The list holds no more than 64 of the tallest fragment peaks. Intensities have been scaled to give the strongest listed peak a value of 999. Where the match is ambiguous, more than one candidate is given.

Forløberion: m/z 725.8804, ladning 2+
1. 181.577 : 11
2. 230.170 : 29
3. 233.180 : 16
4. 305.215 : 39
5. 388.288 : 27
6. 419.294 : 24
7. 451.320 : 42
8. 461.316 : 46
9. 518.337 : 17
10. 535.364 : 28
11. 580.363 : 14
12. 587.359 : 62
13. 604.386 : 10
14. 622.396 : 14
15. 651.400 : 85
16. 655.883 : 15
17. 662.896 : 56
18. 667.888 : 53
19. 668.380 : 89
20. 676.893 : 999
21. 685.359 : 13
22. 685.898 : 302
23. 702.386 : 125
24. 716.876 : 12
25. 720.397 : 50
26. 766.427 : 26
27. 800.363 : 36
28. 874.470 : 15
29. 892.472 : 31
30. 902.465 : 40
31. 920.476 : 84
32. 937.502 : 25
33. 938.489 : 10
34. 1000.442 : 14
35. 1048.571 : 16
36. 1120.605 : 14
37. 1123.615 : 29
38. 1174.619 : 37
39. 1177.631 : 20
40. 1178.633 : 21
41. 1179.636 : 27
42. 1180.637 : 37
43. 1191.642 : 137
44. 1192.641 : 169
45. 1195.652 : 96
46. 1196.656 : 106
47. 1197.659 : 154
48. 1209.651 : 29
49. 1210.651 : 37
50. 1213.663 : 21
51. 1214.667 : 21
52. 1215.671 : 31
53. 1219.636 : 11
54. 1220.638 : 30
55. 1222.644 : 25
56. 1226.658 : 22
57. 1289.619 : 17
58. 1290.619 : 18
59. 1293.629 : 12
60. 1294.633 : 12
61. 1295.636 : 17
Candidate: [+304.2071]-RGS[+79.9663]DAEK[+304.2071] 99%
PTMs: a TMTpro tag on the N-terminus, phosphorylation on S3 and a TMTpro tag on K7; Monoisotopic mass: 1449.7474 Da; Explained intensity: 44%; Observed mass: 1449.746 Da; Residues the ladder does not order: none
Peak annotations: tag ion (305.215); y1 (451.320); b1 (461.316); b2 (518.337); y2 (580.363); b3-H3PO4 (587.359); y3 (651.400); p-H3PO4²⁺ (676.893); b4-H3PO4 (702.386); p-H2O²⁺ (716.876); y4 (766.427); b4 (800.363); y6-H3PO4 (892.472); b6-H3PO4 (902.465); b6 (1000.442)

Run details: The material is from Mus musculus. Sample details: material: bone marrow-derived macrophages. The proteins were cleaved with trypsin. Spectra were recorded on Orbitrap Eclipse using HCD fragmentation.